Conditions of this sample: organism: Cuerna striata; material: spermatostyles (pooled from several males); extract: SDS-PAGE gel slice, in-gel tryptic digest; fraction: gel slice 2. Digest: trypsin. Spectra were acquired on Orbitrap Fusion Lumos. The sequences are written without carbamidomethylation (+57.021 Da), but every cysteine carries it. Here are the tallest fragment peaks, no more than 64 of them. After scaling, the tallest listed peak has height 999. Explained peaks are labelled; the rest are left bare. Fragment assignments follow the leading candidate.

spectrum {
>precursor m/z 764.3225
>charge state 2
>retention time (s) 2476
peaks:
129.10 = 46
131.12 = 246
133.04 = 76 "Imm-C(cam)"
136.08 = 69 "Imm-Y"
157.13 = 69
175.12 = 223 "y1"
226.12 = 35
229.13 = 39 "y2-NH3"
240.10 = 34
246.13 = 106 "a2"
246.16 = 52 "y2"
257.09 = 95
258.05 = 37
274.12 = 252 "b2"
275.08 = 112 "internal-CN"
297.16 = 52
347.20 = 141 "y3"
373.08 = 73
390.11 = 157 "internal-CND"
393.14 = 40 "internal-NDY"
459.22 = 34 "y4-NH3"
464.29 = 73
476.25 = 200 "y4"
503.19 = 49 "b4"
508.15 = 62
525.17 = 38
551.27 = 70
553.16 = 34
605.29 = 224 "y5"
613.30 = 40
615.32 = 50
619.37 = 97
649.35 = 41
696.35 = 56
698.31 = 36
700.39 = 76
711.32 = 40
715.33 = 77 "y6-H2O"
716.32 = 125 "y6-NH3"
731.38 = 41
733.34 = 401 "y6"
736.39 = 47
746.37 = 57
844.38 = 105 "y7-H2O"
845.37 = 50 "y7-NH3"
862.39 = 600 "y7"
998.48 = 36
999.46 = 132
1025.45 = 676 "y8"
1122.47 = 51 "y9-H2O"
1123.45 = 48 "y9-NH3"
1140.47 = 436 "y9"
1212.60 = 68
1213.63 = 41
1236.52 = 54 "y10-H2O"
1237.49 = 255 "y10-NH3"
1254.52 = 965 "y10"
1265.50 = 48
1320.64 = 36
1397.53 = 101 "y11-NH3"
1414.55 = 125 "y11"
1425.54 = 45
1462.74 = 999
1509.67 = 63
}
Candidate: LCNDYEQEETAR
Probability: 99%
Calculated mass: 1526.6307 Da | Precursor mass error: -0.2 ppm | Share of listed intensity explained: 66% | Backbone bonds with an ion: 11 of 11 | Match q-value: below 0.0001 | Protein: Uncharacterized protein (g.15775, A0A1B6F746) | Residues the ladder does not order: none